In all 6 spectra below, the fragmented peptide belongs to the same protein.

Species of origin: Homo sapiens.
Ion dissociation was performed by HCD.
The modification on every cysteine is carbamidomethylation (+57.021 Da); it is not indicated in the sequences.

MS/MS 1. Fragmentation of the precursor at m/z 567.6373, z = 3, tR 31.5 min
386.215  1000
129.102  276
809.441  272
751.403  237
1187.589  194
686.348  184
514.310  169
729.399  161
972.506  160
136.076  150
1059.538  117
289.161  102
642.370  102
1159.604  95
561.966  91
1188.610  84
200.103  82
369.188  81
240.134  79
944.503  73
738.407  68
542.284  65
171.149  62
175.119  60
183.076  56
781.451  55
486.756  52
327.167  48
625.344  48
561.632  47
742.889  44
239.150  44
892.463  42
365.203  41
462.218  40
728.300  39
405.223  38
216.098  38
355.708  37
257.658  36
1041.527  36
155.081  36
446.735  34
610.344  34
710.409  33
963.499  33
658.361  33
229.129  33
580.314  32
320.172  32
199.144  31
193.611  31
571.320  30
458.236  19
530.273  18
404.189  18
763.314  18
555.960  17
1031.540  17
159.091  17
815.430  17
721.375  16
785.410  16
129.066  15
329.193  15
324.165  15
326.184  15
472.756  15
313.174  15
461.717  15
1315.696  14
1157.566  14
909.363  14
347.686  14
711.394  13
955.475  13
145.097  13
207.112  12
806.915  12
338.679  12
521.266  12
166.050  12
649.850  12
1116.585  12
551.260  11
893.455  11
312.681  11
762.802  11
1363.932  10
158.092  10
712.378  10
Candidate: AQWRPVAYSQKPGGR
Probability: 0.99
Other candidates: none close
Fragment assignments:
136.076  imm(Y)
155.081  PG internal
158.092  y1-NH3
159.091  imm(W)
175.119  y1
183.076  b2-NH3
193.611  y4^2
200.103  b2
216.098  SQ internal
257.658  y5^2
289.161  y3
313.174  y6-NH3^2
320.172  b5^2
365.203  y7^2
369.188  y4-NH3
386.215  y4
405.223  b7^2
446.735  y8^2
486.756  b8^2
514.310  y5
521.266  b9-H2O^2
530.273  b9^2
542.284  b4
561.632  parent-H2O^3
561.966  parent-NH3^3
580.314  y11^2
625.344  y6-NH3
642.370  y6
649.850  y12-NH3^2
710.409  a6
711.394  y7-H2O
712.378  y7-NH3
721.375  b6-NH3
729.399  y7
738.407  b6
742.889  y13-NH3^2
751.403  y13^2
781.451  a7
806.915  y14-NH3^2
809.441  b7
815.430  y14^2
892.463  y8
955.475  b8-NH3
963.499  y9
972.506  b8
1031.540  a9
1041.527  b9-H2O
1059.538  b9
1159.604  a10
1187.589  b10
1315.696  b11

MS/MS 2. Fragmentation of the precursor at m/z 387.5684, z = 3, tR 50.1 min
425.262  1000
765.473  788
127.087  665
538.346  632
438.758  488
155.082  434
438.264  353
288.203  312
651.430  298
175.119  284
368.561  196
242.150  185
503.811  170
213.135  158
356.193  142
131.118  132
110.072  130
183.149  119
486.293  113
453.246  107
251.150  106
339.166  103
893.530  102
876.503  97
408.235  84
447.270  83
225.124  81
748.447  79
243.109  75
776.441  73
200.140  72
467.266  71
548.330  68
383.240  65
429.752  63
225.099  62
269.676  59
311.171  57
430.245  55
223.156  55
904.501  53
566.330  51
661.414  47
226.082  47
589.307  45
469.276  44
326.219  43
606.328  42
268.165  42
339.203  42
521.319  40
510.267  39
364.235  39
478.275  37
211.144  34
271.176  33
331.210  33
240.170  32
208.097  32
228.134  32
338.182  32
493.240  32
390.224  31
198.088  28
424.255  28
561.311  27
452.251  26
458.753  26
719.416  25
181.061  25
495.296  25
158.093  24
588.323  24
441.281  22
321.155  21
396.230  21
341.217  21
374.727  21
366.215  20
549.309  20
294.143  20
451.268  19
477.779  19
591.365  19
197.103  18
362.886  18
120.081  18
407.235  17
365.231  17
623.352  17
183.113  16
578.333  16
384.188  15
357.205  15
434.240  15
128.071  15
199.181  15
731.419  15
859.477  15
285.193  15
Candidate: GPLQNLLHIR
Probability: 0.99
Other candidates: none close
Fragment assignments:
110.072  imm(H)
127.087  a2
155.082  b2
158.093  y1-NH3
175.119  y1
183.149  PL-CO internal
200.140  NL-CO internal
211.144  PL internal
213.135  y3^2
223.156  LH-CO internal
228.134  NL internal
240.170  a3
242.150  LQ internal
243.109  QN internal
251.150  LH internal
268.165  b3
269.676  y4^2
271.176  y2-NH3
288.203  y2
326.219  y5^2
339.203  PLQ internal
341.217  NLL internal
356.193  LQN internal
364.235  LLH internal
368.561  y9^3
374.727  y6-NH3^2
383.240  y6^2
408.235  y3-NH3
425.262  y3
438.758  y7-NH3^2
447.270  y7^2
453.246  PLQN internal
469.276  LQNL internal
478.275  NLLH internal
493.240  b5-NH3
495.296  y8-NH3^2
503.811  y8^2
510.267  b5
521.319  y4-NH3
538.346  y4
566.330  PLQNL internal
606.328  b6-NH3
623.352  b6
651.430  y5
748.447  y6-NH3
765.473  y6
876.503  y7-NH3
893.530  y7

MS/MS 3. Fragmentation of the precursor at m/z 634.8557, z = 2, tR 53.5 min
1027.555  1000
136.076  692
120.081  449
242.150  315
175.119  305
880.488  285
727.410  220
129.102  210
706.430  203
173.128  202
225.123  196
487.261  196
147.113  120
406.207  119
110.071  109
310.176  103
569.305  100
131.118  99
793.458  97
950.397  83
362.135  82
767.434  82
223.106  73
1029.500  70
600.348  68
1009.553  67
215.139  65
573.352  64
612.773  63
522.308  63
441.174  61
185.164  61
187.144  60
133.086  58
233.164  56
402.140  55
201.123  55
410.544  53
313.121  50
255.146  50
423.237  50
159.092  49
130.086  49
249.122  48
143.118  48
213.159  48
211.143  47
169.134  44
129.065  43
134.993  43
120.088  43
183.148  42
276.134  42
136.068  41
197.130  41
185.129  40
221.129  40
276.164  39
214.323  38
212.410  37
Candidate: IQFSSALVFTR
Probability: 0.99
Other candidates: none close
Fragment assignments:
120.081  imm(F)
175.119  y1
185.129  AL internal
185.164  LV-CO internal
213.159  LV internal
221.129  FT-CO internal
225.123  b2-NH3
242.150  b2
249.122  FT internal
276.134  QF internal
276.164  y2
406.207  y3-NH3
423.237  y3
522.308  y4
569.305  y10-H2O^2
706.430  y6
793.458  y7
880.488  y8
1009.553  y9-H2O
1027.555  y9

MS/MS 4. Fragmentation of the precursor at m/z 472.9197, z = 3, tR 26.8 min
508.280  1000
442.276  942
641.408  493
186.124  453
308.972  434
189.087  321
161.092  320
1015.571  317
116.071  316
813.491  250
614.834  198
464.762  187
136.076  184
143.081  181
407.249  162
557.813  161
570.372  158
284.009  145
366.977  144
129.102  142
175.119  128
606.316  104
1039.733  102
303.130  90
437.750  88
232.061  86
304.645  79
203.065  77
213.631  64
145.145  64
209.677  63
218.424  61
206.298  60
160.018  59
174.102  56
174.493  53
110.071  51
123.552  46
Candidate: STNVSDTAAKPLGR
Probability: 0.99
Other candidates: none close
Fragment assignments:
143.081  AA internal
161.092  a2
175.119  y1
189.087  b2
203.065  SD internal
303.130  b3
407.249  y8^2
442.276  y4
464.762  y9^2
508.280  y10^2
557.813  y11^2
570.372  y5
606.316  y12-NH3^2
614.834  y12^2
641.408  y6
813.491  y8

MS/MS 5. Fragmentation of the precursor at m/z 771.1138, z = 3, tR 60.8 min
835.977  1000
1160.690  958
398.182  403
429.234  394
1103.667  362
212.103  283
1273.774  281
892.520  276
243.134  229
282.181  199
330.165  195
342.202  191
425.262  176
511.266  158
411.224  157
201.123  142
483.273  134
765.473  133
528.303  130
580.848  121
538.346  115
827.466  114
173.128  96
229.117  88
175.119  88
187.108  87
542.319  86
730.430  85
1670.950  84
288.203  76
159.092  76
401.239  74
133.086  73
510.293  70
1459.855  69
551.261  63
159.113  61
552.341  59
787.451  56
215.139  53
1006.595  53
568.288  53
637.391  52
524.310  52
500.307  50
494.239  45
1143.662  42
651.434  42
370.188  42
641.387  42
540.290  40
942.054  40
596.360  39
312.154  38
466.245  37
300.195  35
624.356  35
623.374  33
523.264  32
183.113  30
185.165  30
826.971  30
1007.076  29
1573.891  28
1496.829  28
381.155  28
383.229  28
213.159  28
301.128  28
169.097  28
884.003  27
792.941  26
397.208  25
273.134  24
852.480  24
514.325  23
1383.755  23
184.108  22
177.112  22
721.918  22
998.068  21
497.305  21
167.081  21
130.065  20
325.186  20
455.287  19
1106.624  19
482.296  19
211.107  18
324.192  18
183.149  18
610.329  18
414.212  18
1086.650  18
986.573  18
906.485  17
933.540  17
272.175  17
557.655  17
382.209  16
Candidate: VSLEVIPNWLGPLQNLLHIR
Probability: 0.99
Other candidates: none close
Fragment assignments:
159.092  imm(W)
159.113  a2
169.097  b2-H2O
173.128  SL-CO internal
175.119  y1
183.113  SL-H2O internal
184.108  PN-CO internal
185.165  VI-CO internal
187.108  b2
201.123  SL internal
211.107  EV-H2O internal
212.103  PN internal
213.159  VI internal
215.139  LE-CO internal
229.117  EV internal
243.134  LE internal
273.134  NW-CO internal
282.181  b3-H2O
288.203  y2
300.195  b3
301.128  NW internal
312.154  SLE-H2O internal
324.192  LEV-H2O internal
325.186  IPN internal
330.165  SLE internal
342.202  LEV internal
398.182  PNW internal
401.239  a4
411.224  b4-H2O
414.212  NWL internal
425.262  y3
429.234  b4
455.287  LEVI internal
500.307  a5
510.293  b5-H2O
511.266  IPNW internal
528.303  b5
538.346  y4
552.341  y9^2
568.288  PNWLG internal
580.848  y10^2
623.374  b6-H2O
637.391  y11^2
641.387  b6
651.434  y5
721.918  y12-NH3^2
730.430  y12^2
765.473  y6
787.451  y13^2
827.466  y14-NH3^2
835.977  y14^2
852.480  b8
884.003  y15-NH3^2
892.520  y15^2
933.540  y16-NH3^2
942.054  y16^2
998.068  y17-NH3^2
1086.650  y9-NH3
1103.667  y9
1106.624  y19^2
1143.662  y10-NH3
1160.690  y10
1273.774  y11
1459.855  y12
1573.891  y13
1670.950  y14

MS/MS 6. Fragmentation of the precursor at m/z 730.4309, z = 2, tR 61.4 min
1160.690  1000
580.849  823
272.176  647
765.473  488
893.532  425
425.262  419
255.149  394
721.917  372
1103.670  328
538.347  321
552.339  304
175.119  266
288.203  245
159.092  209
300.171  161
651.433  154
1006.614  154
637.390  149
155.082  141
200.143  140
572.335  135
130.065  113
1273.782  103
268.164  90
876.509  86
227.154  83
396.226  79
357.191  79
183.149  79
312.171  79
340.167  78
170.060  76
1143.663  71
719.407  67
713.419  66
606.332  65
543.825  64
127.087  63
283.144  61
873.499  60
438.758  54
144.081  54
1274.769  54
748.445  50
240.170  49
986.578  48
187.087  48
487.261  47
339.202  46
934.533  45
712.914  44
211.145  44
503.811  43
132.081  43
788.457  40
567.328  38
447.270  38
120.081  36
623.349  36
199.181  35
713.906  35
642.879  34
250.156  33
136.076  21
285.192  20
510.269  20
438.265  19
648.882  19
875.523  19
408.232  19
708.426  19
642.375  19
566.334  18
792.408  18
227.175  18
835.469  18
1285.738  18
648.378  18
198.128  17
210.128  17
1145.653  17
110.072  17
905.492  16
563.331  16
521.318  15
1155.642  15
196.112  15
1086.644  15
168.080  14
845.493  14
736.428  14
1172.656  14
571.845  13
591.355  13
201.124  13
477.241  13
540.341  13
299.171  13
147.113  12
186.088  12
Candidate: WLGPLQNLLHIR
Probability: 0.99
Other candidates: none close
Fragment assignments:
110.072  imm(H)
127.087  GP-CO internal
155.082  GP internal
159.092  imm(W)
175.119  y1
183.149  PL-CO internal
199.181  LL-CO internal
211.145  PL internal
227.175  LL internal
268.164  LGP internal
272.176  a2
288.203  y2
300.171  b2
339.202  PLQ internal
357.191  b3
396.226  GPLQ internal
408.232  y3-NH3
425.262  y3
438.758  y7-NH3^2
447.270  y7^2
503.811  y8^2
521.318  y4-NH3
538.347  y4
543.825  y9-NH3^2
552.339  y9^2
566.334  PLQNL internal
567.328  b5
572.335  y10-NH3^2
580.849  y10^2
637.390  y11^2
651.433  y5
721.917  parent-NH3^2
748.445  y6-NH3
765.473  y6
792.408  b7-NH3
876.509  y7-NH3
893.532  y7
905.492  b8-NH3
1006.614  y8
1086.644  y9-NH3
1103.670  y9
1143.663  y10-NH3
1155.642  b10-NH3
1160.690  y10
1172.656  b10
1273.782  y11
1285.738  b11

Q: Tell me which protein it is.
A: Glycosylated lysosomal membrane protein (GLMP, Q8WWB7).

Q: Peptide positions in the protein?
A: VSLEVIPNWLGPLQNLLHIR (41-60), WLGPLQNLLHIR (49-60), GPLQNLLHIR (51-60), IQFSSALVFTR (116-126), STNVSDTAAKPLGR (132-145), AQWRPVAYSQKPGGR (280-294).

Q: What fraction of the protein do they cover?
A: The peptides include 60 of the 406 residues of the protein (15%).